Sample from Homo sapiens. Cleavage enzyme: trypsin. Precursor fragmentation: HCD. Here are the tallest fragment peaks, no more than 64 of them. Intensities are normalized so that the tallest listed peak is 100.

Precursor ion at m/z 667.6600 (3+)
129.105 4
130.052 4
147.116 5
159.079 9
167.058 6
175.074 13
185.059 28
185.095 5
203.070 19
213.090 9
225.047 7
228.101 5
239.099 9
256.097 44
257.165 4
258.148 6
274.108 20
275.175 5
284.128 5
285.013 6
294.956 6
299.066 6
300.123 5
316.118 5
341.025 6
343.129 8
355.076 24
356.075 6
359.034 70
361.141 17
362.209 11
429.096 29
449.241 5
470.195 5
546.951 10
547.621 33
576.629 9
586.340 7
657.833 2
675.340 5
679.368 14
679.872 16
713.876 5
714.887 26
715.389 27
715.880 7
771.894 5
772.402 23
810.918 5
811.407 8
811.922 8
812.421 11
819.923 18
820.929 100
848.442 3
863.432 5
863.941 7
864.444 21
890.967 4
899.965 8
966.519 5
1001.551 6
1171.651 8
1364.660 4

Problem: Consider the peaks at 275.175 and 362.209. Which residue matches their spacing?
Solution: The interval measures 87.034 and matches serine (S), residue mass 87.032.

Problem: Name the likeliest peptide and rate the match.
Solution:
  DSASPDAGEGLGLRPESSQK: 0.99

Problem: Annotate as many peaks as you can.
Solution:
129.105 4 y1-H2O
130.052 4 ?
147.116 5 y1
159.079 9 internal SA
167.058 6 ?
175.074 13 a2
185.059 28 b2-H2O
185.095 5 internal SP
203.070 19 b2
213.090 9 internal PD
225.047 7 ?
228.101 5 ?
239.099 9 ?
256.097 44 b3-H2O
257.165 4 y2-H2O
258.148 6 y2-NH3
274.108 20 b3
275.175 5 y2
284.128 5 internal PDA
285.013 6 ?
294.956 6 ?
299.066 6 ?
300.123 5 internal SPD
316.118 5 ?
341.025 6 ?
343.129 8 b4-H2O
355.076 24 ?
356.075 6 ?
359.034 70 ?
361.141 17 b4
362.209 11 y3
429.096 29 ?
449.241 5 y4
470.195 5 internal PDAGE
546.951 10 ?
547.621 33 ?
576.629 9 y17+++
586.340 7 y11++
657.833 2 ?
675.340 5 y6
679.368 14 y13++
679.872 16 y13++ iso1
713.876 5 ?
714.887 26 y14++
715.389 27 y14++ iso1
715.880 7 ?
771.894 5 ?
772.402 23 y15++
810.918 5 ?
811.407 8 ?
811.922 8 y16-H2O++
812.421 11 y16-NH3++
819.923 18 ?
820.929 100 y16++
848.442 3 ?
863.432 5 ?
863.941 7 ?
864.444 21 y17++
890.967 4 y18-H2O++
899.965 8 y18++
966.519 5 ?
1001.551 6 y9
1171.651 8 y11
1364.660 4 ?